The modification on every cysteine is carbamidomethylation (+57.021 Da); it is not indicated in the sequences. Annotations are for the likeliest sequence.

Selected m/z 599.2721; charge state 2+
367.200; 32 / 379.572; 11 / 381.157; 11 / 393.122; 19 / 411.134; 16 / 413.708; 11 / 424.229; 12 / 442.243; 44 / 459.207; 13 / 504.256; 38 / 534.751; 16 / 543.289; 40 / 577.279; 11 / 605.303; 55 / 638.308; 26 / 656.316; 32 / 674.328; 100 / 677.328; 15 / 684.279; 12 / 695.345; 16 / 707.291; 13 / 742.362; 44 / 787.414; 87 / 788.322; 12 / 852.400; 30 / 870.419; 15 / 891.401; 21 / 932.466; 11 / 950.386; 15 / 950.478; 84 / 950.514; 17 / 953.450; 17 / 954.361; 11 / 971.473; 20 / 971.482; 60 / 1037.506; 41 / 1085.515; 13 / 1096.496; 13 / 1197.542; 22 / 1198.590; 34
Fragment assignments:
ion	m/z
y4	442.243
y5 +T	543.289
y6 +M	674.328
y7 +L	787.414
y8 +Y	950.478
y9 +S	1037.506
b3 +CSY	411.134
b8	950.386
y4-H2O	424.229
y6-H2O	656.316
y8-H2O	932.466
b3-H2O	393.122
p	1197.542
Possible identities: {"CSYLMTHGTK": 0.99}
Modifications: only the fixed ones
Formula: C50H80N14O16S2
Explained intensity: 47%
Bond coverage: 7 of 9
Protein match: Complement component 8, gamma polypeptide (c8g, A0A8D0CQZ6)
Protein positions: 75-84
Stretches of unproven order: H7-G8, T9-K10

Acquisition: Proteins were proteolysed with trypsin. Instrument: timsTOF Pro.